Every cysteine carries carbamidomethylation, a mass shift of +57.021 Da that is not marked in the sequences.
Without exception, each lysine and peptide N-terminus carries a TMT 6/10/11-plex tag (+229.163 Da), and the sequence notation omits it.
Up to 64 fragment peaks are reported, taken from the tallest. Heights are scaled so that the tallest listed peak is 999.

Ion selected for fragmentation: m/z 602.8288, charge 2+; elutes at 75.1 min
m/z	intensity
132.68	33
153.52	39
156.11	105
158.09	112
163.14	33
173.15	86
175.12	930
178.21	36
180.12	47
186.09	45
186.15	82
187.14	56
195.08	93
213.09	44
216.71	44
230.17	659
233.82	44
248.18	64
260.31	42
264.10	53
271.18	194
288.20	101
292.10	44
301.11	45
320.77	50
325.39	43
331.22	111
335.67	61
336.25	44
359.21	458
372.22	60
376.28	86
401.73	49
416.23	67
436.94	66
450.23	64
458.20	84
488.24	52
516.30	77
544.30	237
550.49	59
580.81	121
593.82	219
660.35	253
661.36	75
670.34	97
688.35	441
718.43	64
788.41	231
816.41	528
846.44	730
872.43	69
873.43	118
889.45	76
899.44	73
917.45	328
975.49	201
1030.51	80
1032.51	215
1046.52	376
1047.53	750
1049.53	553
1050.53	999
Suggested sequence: EGQGSQTLR, very strong, 99%
Modifications: only the fixed ones
Molecular formula: C46[13C]4H86N15[15N]O18
Calculated monoisotopic mass: 1203.6411 Da
Mass error: +1.7 ppm
Explained intensity: 54%
Cleavages seen: 7 of 8
Protein match: Proton-coupled zinc antiporter SLC30A9, mitochondrial (SLC30A9, Q6PML9)
Protein positions: 74-82
Organism: Homo sapiens
Order not shown by the fragments: G4-S5
Annotated peaks:
| m/z | ion |
|---|---|
| 175.12 | y1 |
| 288.20 | y2 |
| 661.36 | y6 |
| 846.44 | y8 |
| 359.21 | b1 |
| 416.23 | b2 |
| 544.30 | b3 |
| 688.35 | b5 |
| 816.41 | b6 |
| 917.45 | b7 |
| 158.09 | y1-NH3 |
| 271.18 | y2-NH3 |
| 372.22 | y3-NH3 |
| 670.34 | b5-H2O |
| 899.44 | b7-H2O |
| 331.22 | a1 |
| 516.30 | a3 |
| 660.35 | a5 |
| 788.41 | a6 |
| 889.45 | a7 |
| 593.82 | parent-H2O(2+) |
| 186.09 | int. GQ |
| 230.17 | cleaved tag |

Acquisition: The sample under study is from Homo sapiens. Conditions of this sample: material: lung tissue; clinical group: never-smoker lung adenocarcinoma without EGFR or ALK alteration; extract: tryptic peptides, high-pH reversed-phase fraction, global proteome; fraction: 9. The proteins had been digested by trypsin. Instrument and fragmentation method: Q Exactive, HCD.